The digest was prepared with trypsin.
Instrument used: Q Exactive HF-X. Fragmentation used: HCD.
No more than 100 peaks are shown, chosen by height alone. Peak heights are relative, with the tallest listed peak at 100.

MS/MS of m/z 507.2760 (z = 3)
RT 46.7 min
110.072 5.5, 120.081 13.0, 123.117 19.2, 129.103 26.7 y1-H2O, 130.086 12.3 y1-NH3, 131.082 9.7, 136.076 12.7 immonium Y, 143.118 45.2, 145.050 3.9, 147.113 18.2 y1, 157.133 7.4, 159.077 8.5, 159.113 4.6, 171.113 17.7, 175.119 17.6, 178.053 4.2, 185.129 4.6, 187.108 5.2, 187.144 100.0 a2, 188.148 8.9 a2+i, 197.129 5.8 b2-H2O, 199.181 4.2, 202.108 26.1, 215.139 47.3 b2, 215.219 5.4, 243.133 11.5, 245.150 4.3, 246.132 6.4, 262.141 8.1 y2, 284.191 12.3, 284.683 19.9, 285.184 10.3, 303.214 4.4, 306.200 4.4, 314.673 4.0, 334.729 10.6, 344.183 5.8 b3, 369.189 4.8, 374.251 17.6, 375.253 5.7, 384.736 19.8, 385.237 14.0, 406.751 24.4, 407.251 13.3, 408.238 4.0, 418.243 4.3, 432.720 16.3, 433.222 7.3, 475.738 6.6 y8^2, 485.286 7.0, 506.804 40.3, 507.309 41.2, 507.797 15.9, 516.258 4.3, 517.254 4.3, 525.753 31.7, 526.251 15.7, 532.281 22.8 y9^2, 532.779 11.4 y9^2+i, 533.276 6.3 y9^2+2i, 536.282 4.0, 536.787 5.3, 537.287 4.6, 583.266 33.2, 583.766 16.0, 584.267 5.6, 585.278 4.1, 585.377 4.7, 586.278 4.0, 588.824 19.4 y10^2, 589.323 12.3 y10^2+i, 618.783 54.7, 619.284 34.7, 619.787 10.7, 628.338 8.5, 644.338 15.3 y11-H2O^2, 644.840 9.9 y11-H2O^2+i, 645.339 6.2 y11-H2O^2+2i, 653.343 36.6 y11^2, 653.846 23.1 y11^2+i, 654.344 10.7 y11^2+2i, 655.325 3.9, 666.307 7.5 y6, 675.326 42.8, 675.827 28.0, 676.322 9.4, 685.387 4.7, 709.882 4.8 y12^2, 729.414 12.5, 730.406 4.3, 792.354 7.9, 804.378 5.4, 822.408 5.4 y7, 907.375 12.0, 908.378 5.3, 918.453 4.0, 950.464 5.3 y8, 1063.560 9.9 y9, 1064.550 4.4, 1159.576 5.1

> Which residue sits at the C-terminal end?
Lysine, written K.

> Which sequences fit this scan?
1. TLEILQRPGSYDK - 0.99